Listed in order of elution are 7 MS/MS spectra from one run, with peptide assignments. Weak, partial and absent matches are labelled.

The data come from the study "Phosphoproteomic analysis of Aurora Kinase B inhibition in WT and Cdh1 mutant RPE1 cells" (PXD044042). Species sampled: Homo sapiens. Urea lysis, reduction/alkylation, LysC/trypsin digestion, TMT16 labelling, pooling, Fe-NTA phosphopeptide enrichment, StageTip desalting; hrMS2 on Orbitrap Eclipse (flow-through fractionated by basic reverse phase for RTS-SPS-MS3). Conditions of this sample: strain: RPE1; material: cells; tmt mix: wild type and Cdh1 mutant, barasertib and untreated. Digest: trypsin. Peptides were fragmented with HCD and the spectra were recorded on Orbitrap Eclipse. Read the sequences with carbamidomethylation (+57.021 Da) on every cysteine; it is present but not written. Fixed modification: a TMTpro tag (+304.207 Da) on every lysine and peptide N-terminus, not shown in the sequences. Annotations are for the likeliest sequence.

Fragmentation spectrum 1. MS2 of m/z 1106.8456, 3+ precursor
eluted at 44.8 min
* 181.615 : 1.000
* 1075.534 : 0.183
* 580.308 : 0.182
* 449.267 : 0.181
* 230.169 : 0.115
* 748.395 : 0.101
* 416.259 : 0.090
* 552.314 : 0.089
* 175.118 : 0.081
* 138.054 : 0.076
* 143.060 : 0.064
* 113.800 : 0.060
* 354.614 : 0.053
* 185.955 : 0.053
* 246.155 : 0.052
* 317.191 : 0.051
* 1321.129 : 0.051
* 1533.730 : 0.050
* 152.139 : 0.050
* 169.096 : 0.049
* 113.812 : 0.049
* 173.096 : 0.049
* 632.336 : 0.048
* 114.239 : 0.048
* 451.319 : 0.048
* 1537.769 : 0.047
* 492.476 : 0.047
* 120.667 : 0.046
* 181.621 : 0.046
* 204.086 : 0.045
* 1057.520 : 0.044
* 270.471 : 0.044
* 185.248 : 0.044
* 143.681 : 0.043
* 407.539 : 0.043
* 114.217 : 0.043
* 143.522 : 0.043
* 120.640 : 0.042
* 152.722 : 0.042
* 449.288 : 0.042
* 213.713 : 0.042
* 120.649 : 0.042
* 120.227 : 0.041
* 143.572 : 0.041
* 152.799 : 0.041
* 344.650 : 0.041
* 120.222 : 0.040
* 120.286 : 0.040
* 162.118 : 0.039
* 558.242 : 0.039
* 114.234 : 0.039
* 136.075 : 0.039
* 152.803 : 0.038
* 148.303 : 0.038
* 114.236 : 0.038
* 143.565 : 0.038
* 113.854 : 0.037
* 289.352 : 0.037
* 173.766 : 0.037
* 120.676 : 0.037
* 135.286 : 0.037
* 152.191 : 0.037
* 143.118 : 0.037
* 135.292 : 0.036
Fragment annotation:
175.118  y1
246.155  y2
317.191  y3
416.259  y4
632.336  y6
1075.534  y10
449.267  b2
580.308  b3
748.395  b5
1057.520  y10-18
1321.129  y22-98^2
552.314  a3
136.075  imm Y
Suggested sequence: GSMPAYS(+79.97)GNNMDKSDSELNSEVAAR
Estimated probability: 55%
Alternatives: GSMPAY(+79.97)SGNNMDKSDSELNSEVAAR [15%]; GSMPAYSGNNMDKS(+79.97)DSELNSEVAAR [15%]
The site of the modification is ambiguous.

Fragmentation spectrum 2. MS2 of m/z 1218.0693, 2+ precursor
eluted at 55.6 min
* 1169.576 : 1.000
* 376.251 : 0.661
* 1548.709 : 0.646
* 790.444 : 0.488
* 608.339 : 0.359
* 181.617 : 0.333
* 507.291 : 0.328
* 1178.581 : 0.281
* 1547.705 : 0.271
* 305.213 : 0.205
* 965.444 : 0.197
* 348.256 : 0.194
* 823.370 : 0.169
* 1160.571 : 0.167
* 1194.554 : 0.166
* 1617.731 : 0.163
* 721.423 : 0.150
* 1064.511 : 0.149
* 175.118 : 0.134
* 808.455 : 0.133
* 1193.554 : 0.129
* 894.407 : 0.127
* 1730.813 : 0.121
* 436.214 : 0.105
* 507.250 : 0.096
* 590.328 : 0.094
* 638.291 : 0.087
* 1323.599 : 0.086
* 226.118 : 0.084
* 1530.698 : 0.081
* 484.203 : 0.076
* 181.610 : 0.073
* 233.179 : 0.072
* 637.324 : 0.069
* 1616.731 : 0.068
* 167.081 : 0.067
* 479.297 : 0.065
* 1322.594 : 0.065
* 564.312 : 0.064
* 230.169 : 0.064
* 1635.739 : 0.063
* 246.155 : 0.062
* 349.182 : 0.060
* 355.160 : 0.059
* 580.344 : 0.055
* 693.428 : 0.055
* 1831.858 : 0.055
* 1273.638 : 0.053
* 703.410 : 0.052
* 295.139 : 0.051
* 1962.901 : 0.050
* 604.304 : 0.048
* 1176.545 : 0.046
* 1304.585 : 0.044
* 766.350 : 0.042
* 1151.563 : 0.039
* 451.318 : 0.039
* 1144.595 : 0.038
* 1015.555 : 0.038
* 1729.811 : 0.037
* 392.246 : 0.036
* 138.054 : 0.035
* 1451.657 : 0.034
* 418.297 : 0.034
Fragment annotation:
175.118  y1
349.182  y3
436.214  y4
507.250  y5
638.291  y6
766.350  y7
823.370  y8
894.407  y9
965.444  y10
1064.511  y11
1193.554  y12
1322.594  y13
1547.705  y15
376.251  b1
507.291  b2
608.339  b3
721.423  b4
1304.585  y13-18
1616.731  y16-98
1729.811  y17-98
590.328  b3-18
703.410  b4-18
790.444  b5-98
1015.555  b7-98
1144.595  b8-98
1273.638  b9-98
348.256  a1
479.297  a2
580.344  a3
693.428  a4
226.118  int. PQ
355.160  int. PQE
484.203  int. PQEE
305.213  cleaved tag
1194.554  y12 iso1
1323.599  y13 iso1
Suggested sequence: AMTLS(+79.97)PQEEVAAGQMASSSR
Estimated probability: 99%
Chemical formula: C90[13C]7H165N26[15N]2O38PS2; Order taken from the database: P6-Q7

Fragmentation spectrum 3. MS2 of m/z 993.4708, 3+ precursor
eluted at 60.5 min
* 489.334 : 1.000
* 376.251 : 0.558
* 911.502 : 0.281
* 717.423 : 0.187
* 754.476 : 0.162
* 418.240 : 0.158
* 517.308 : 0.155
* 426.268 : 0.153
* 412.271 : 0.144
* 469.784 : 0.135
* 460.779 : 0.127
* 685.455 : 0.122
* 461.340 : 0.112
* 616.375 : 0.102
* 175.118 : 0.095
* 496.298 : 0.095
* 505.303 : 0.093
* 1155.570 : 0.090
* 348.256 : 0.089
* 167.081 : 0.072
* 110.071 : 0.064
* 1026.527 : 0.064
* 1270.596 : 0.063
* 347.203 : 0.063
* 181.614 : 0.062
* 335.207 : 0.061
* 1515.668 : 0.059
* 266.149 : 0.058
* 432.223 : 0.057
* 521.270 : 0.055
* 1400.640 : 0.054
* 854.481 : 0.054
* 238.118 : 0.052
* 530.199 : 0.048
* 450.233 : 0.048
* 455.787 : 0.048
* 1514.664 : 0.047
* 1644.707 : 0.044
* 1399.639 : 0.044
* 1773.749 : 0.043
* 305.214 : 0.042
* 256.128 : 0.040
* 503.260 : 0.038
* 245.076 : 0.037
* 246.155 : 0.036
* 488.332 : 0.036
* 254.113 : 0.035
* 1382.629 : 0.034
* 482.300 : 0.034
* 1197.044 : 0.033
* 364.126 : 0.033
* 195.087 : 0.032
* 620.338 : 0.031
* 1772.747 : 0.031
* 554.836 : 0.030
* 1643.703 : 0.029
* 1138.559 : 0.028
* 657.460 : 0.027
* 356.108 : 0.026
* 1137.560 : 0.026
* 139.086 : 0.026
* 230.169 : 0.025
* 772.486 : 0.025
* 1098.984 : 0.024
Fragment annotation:
175.118  y1
246.155  y2
347.203  y3
418.240  y4
517.308  y5
616.375  y6
717.423  y7
854.481  y8
911.502  y9
1026.527  y10
1155.570  y11
1270.596  y12
1399.639  y13
1514.664  y14
1643.703  y15
1772.747  y16
376.251  b1
489.334  b2
685.455  b4
772.486  b5
1137.560  y11-18
754.476  b5-18
348.256  a1
461.340  a2
657.460  a4
195.087  int. GH
245.076  int. ED
110.071  imm H
305.214  cleaved tag
1138.559  y11-18 iso1
1400.640  y13 iso1
1515.668  y14 iso1
1644.707  y15 iso1
1773.749  y16 iso1
Suggested sequence: AIPVSPS(+79.97)AVEEDEDEDGHTVVATAR
Estimated probability: 65%
Alternatives: AIPVS(+79.97)PSAVEEDEDEDGHTVVATAR [30%]
The site of the modification is ambiguous.

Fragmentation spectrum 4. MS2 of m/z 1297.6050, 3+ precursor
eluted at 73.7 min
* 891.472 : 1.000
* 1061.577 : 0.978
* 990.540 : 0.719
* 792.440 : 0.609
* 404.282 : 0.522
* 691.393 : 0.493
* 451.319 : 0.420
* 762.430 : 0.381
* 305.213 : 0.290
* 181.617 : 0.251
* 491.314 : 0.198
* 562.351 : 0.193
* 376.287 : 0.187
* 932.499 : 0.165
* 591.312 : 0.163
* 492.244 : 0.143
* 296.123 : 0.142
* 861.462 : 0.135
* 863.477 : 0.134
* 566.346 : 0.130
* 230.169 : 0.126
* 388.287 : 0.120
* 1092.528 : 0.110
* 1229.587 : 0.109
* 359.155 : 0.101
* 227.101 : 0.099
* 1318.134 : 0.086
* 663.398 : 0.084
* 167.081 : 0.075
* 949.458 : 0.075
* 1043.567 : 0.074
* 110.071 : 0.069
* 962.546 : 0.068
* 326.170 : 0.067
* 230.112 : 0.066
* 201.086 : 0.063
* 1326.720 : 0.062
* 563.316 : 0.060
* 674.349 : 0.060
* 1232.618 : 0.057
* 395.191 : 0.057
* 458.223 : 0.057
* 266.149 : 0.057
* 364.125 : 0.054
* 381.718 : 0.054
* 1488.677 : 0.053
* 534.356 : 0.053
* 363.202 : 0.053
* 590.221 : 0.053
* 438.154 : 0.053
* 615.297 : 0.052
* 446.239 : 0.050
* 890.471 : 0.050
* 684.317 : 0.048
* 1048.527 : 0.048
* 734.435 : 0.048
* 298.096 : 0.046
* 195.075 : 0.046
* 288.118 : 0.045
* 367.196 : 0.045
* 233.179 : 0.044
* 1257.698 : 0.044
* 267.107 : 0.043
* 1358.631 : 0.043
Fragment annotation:
451.319  y1
566.346  y2
792.440  y4
404.282  b1
491.314  b2
562.351  b3
691.393  b4
762.430  b5
891.472  b6
990.540  b7
1061.577  b8
1257.698  b10
861.462  y5-98
932.499  y6-98
1092.528  y7-98
1229.587  y8-98
615.297  y8-98^2
1358.631  y9-98
1043.567  b8-18
1326.720  b11-98
376.287  a1
534.356  a3
663.398  a4
734.435  a5
863.477  a6
962.546  a7
201.086  int. AE
227.101  int. PE
230.112  int. TQ
267.107  int. EH
288.118  int. SAE
298.096  int. HC
326.170  int. PEV
359.155  int. TQE
364.125  int. PVS(+79.97)
458.223  int. EVTQ
590.221  int. PVS(+79.97)PE
684.317  int. PEVTQE
110.071  imm H
305.213  cleaved tag
Suggested sequence: VSAEAEVAPVS(+79.97)PEVTQEVVEEHCAS(+79.97)PEDK
Estimated probability: 90%
Alternatives: VSAEAEVAPVSPEVT(+79.97)QEVVEEHCAS(+79.97)PEDK [10%]
The site of the modification is ambiguous.
Chemical formula: C147[13C]14H260N36[15N]4O64P2S; Order taken from the database: P9-V10, S11-S25, P26-E27

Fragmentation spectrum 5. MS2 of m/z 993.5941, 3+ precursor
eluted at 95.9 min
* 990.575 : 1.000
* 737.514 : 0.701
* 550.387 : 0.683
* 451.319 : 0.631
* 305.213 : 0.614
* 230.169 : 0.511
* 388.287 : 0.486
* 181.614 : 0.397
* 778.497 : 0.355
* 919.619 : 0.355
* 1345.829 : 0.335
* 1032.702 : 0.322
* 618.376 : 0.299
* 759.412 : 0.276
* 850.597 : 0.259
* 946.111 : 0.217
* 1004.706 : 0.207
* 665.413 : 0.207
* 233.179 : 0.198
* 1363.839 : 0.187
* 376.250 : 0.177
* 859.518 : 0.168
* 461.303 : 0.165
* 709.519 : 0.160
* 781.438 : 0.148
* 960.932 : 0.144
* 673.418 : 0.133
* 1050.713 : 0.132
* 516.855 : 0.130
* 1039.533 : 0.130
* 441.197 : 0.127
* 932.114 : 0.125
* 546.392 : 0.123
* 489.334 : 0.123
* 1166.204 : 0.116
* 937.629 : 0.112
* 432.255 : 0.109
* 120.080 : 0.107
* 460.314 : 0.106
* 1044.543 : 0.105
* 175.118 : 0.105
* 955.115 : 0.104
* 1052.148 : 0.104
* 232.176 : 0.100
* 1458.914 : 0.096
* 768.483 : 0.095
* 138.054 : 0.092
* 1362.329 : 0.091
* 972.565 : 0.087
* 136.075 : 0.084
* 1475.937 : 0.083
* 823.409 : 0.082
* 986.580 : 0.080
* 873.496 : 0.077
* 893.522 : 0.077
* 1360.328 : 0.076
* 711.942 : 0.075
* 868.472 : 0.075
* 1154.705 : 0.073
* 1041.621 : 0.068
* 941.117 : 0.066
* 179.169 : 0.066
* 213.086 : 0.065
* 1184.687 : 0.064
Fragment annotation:
451.319  y1
550.387  y2
665.413  y3
778.497  y4
893.522  y5
990.575  y6
711.942  y7^2
768.483  y8^2
737.514  b1
850.597  b2
972.565  y6-18
919.619  b3-98
460.314  b3-98^2
1032.702  b4-98
516.855  b4-98^2
1345.829  b7-98
673.418  b7-98^2
1458.914  b8-98
946.111  b9-98^2
986.580  b9-17^2
1052.148  b11-98^2
1166.204  b13-98^2
709.519  a1
960.932  prec-98^3
213.086  int. PD
441.197  int. PDLD
546.392  int. LK
859.518  int. PTDLK
305.213  cleaved tag
Suggested sequence: KLS(+79.97)LPTDLKPDLDVK
Estimated probability: 75%
Alternatives: KLSLPT(+79.97)DLKPDLDVK [25%]
The site of the modification is ambiguous.

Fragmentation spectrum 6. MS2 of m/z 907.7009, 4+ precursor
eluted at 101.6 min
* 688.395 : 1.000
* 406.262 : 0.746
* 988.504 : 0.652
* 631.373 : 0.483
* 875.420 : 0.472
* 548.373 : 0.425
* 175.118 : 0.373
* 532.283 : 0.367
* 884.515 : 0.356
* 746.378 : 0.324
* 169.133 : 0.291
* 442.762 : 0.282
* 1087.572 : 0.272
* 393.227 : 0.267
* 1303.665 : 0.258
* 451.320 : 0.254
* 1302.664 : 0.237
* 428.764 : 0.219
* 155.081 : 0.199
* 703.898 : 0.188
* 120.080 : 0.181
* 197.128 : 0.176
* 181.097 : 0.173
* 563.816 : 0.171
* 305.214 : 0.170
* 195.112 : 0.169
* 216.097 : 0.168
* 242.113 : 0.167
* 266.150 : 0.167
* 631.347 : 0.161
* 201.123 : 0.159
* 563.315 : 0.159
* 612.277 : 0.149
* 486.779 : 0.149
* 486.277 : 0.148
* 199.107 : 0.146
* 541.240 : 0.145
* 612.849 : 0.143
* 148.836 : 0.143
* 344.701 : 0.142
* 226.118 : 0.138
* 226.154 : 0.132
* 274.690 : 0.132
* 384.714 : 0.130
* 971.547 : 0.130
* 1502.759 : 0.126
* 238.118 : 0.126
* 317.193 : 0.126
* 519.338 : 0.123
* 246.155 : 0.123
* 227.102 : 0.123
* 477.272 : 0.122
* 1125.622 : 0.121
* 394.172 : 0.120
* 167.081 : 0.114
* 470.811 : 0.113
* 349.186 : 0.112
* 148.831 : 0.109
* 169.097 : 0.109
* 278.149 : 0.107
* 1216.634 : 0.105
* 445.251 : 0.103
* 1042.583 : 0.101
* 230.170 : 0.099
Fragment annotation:
175.118  y1
246.155  y2
317.193  y3
445.251  y4
532.283  y5
631.347  y6
746.378  y7
875.420  y8
988.504  y9
1087.572  y10
1302.664  y12
406.262  b1
631.373  b3
688.395  b4
884.515  b6
971.547  b7
1042.583  b8
1125.622  b9-98
155.081  int. GP
169.133  int. PV-28
181.097  int. PT-18
197.128  int. PV
199.107  int. PT
216.097  int. QS
226.118  int. PQ
120.080  imm F
305.214  cleaved tag
1303.665  y12 iso1
Suggested sequence: TPQGPVSAT(+79.97)VEVSSPTGFAQSQVLEDVSQAAR
Estimated probability: 90%
Chemical formula: C146[13C]7H249N40[15N]2O57P; Order taken from the database: P2-Q3, P5-V6, T9-Q20, S21-Q22

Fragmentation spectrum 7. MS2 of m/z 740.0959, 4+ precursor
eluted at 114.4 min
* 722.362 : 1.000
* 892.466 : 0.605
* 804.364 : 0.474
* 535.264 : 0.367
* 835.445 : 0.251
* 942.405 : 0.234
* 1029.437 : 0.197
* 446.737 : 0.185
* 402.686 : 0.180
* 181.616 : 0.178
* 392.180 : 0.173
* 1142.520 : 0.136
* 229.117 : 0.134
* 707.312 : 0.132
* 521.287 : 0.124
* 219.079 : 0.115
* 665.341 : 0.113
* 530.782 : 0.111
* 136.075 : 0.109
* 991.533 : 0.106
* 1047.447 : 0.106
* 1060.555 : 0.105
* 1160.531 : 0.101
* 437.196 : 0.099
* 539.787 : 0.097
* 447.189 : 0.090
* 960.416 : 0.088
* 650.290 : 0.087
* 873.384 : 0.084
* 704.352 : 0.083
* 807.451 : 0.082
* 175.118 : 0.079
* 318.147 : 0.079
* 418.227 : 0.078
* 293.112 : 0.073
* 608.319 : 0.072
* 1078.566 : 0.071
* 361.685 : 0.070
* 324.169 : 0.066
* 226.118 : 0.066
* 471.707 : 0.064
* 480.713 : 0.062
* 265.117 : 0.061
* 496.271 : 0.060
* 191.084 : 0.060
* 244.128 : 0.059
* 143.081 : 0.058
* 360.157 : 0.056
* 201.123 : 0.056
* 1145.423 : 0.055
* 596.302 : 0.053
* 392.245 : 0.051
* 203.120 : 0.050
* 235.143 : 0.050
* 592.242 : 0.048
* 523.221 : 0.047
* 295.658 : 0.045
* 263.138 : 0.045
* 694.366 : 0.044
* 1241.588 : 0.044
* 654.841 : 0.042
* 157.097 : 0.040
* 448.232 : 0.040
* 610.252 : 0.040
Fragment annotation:
175.118  y1
448.232  y3
535.264  y4
650.290  y5
707.312  y6
804.364  y7
402.686  y7^2
1145.423  y10
392.245  b1
521.287  b2
608.319  b3
665.341  b4
722.362  b5
835.445  b6
892.466  b7
991.533  b8
1078.566  b9
873.384  y8-98
437.196  y8-98^2
960.416  y9-98
480.713  y9-98^2
1047.447  y10-98
1160.531  y11-98
704.352  b5-18
1060.555  b9-18
694.366  a5
807.451  a6
157.097  int. GV
191.084  int. SM-28
201.123  int. LS
219.079  int. SM
226.118  int. GVS-18
229.117  int. VE
235.143  int. YV-28
244.128  int. GVS
263.138  int. YV
265.117  int. EY-28
293.112  int. EY
318.147  int. VSM
360.157  int. MVE
392.180  int. VEY
447.189  int. SMVE
523.221  int. MVEY
136.075  imm Y
Suggested sequence: SESGGLGVSMVEYVLSSS(+79.97)PGDSCLR
Estimated probability: 99%
Chemical formula: C114[13C]7H199N30[15N]2O47PS2; Order taken from the database: M10-L15, S16-S18, C23-L24